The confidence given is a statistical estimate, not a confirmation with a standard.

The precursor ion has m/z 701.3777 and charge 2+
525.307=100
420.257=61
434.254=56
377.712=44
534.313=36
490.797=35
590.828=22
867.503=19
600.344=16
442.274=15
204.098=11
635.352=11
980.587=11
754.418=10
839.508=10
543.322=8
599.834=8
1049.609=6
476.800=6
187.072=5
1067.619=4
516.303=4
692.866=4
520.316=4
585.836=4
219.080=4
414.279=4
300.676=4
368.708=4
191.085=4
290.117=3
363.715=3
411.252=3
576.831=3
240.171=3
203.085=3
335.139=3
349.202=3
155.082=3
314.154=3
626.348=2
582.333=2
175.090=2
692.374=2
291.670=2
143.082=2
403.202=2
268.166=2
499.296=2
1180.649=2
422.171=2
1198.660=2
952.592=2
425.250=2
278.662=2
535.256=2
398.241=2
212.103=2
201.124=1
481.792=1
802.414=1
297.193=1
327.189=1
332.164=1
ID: [TMTpro]-HTGPGLLSMAN (50%); [TMTpro]-HTGPGILSMAN (50%)
I/L variants: identical fragment masses.
Measured neutral mass: 1400.741 Da
Peak identities for the leading candidate:
204.098,y2+
335.139,y3+
422.171,y4+
535.256,y5+
802.414,y8+
442.274,b1+
543.322,b2+
600.344,b3+
754.418,b5+
377.712,b5++
867.503,b6+
434.254,b6++
980.587,b7+
490.797,b7++
1067.619,b8+
534.313,b8++
1198.660,b9+
599.834,b9++
635.352,b10++
187.072,y2-NH3+
525.307,b2-H2O+
582.333,b3-H2O+
368.708,b5-H2O++
425.250,b6-H2O++
481.792,b7-H2O++
1049.609,b8-H2O+
1180.649,b9-H2O+
590.828,b9-H2O++
626.348,b10-H2O++
414.279,a1+
839.508,a6+
952.592,a7+
692.374,precursor-H2O++
692.866,precursor-NH3++
155.082,internal GP
175.090,internal MA-CO
191.085,internal SM-CO
201.124,internal LS
203.085,internal MA
212.103,internal GPG
219.080,internal SM
268.166,internal PGL
290.117,internal SMA
314.154,internal LSM-H2O
332.164,internal LSM
403.202,internal LSMA

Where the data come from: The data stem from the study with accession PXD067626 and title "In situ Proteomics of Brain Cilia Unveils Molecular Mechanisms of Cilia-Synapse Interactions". This one is from Mus musculus. The digesting enzyme was trypsin. The method of fragmentation was HCD.